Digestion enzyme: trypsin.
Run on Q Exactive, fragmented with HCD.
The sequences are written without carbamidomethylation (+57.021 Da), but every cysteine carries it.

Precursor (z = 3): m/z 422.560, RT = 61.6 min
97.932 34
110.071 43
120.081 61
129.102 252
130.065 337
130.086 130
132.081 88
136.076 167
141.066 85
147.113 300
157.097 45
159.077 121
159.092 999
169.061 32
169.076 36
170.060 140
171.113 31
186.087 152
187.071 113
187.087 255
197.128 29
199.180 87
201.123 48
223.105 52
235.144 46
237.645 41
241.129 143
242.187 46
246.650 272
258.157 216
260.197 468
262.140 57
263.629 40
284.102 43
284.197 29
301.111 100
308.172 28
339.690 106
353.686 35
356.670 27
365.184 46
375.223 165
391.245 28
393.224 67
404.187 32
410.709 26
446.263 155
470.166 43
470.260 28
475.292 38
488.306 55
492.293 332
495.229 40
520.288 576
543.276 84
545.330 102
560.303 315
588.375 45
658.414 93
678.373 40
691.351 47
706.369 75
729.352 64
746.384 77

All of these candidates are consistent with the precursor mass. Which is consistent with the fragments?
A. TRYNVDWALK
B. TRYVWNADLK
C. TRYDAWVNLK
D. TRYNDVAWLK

The answer is B, TRYVWNADLK. Counting the matched b and y ions gives 3 for A, 11 for B, 3 for C and 4 for D.

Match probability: 99%
Peak identities:
129.102  y1-H2O
130.086  y1-NH3
136.076  Imm-Y
147.113  y1
159.077  AD-CO internal
159.092  Imm-W
186.087  NA internal
187.071  AD internal
241.129  b2-NH3
242.187  y2-H2O
258.157  b2
260.197  y2
353.686  b5²⁺
365.184  y6-NH3²⁺
375.223  y3
393.224  a3
410.709  b6²⁺
446.263  y4
492.293  a4
495.229  b8-NH3²⁺
520.288  b4
543.276  y5-NH3
560.303  y5
678.373  a5
706.369  b5
729.352  y6-NH3
746.384  y6